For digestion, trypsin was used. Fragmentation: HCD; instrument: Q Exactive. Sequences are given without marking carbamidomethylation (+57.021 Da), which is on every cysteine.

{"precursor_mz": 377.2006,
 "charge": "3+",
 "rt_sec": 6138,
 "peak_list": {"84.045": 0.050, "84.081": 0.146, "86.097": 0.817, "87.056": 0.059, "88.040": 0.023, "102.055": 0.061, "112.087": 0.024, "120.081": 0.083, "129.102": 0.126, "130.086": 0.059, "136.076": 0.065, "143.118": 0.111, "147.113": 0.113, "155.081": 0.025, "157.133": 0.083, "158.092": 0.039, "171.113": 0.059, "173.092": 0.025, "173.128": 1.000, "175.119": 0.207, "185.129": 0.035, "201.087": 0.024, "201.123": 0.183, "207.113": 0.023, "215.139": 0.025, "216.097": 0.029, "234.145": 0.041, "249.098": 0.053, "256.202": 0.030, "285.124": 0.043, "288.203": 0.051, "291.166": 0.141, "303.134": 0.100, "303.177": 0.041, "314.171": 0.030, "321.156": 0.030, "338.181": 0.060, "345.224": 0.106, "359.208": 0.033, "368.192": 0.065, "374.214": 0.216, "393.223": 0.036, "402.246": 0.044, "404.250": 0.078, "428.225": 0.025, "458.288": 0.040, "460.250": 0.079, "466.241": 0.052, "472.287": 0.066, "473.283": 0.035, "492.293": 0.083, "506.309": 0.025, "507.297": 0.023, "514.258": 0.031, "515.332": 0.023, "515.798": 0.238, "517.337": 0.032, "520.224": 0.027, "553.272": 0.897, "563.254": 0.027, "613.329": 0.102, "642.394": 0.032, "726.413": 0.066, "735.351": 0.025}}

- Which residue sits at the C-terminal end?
  The residue is arginine (R).

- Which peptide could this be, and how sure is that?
  EALVDEVAQR - 98%

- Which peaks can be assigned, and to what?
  {"y1+": 175.12, "y2+": 303.18, "y3+": 374.21, "y4+": 473.28, "b2+": 201.09, "b3+": 314.17, "y1-NH3+": 158.09, "a1+": 102.06, "a2+": 173.09, "immonium E-H2O": 84.05, "immonium L/I": 86.10, "immonium D": 88.04, "immonium R-NH3": 112.09}
Probable co-eluting peptide: VDRLELLGSK/3 at m/z 377.22, with y1+ 147.11, y2+ 234.15, y3+ 291.17, y4+ 404.25, y5+ 517.34, b5+ 613.33, b6+ 726.41